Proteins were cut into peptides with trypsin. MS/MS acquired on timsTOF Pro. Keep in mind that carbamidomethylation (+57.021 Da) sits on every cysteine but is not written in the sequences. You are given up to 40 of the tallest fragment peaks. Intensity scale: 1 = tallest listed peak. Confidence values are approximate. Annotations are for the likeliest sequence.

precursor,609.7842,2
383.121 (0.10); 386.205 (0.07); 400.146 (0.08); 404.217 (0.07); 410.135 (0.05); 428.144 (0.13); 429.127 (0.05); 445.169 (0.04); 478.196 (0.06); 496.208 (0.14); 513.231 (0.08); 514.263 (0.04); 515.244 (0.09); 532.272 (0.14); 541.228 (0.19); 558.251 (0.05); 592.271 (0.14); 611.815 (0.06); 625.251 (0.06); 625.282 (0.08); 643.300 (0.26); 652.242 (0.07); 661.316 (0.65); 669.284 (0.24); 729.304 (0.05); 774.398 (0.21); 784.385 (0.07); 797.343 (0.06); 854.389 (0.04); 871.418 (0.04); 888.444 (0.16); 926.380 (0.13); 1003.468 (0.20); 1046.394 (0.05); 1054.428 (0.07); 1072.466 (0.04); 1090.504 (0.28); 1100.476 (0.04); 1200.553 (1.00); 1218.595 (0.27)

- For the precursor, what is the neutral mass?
  Using (m/z − 1.00728) × 2, the mass is 1217.554 Da.

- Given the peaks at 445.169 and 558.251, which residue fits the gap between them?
  That is a gap of 113.082, so it matches leucine or isoleucine (L/I) (residue mass 113.084).

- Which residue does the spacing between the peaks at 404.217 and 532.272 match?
  Between the peaks lies a gap of 128.055, matching glutamine (Q), for which the residue mass is 128.059.

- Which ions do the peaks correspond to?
  404.217 y3+ +EQK
532.272 y4+ +Q
661.316 y5+ +E
774.398 y6+ +I
888.444 y7+ +N
1003.468 y8+ +D
1090.504 y9+ +S
445.169 b4+
558.251 b5+ +I
1072.466 b9+
386.205 y3-H2O+
514.263 y4-H2O+
515.244 y4-NH3+
643.300 y5-H2O+
871.418 y7-NH3+
428.144 b4-NH3+
541.228 b5-NH3+
669.284 b6-H2O+
797.343 b7-H2O+
926.380 b8-H2O+

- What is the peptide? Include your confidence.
  QSDNIEQEQK, 0.99

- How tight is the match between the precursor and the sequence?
  Referenced to the computed m/z of 609.7835, the error is +1.2 ppm.